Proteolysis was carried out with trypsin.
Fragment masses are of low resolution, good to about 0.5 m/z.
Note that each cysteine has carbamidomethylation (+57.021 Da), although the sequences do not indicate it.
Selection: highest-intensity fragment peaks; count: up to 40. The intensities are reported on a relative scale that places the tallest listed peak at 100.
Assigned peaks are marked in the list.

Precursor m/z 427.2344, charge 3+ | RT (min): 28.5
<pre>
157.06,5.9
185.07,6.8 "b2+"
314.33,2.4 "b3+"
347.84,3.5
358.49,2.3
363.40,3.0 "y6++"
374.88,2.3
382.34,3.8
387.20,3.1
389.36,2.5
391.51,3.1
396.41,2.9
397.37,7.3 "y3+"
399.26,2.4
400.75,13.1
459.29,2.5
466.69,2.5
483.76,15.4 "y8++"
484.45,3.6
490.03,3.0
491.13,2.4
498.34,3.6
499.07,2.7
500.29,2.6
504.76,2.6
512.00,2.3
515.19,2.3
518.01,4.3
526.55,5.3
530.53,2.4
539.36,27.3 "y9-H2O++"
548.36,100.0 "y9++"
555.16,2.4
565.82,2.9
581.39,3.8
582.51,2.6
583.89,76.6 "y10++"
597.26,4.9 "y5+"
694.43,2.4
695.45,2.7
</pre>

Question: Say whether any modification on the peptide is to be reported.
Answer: No modifications to list.

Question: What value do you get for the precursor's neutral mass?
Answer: Neutral mass: 1278.681 Da; formula: (m/z − 1.00728) × 3.

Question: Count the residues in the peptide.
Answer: Its length is 11 residues.

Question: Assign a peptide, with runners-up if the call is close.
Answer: {"LAELQKAEYSK": 0.99}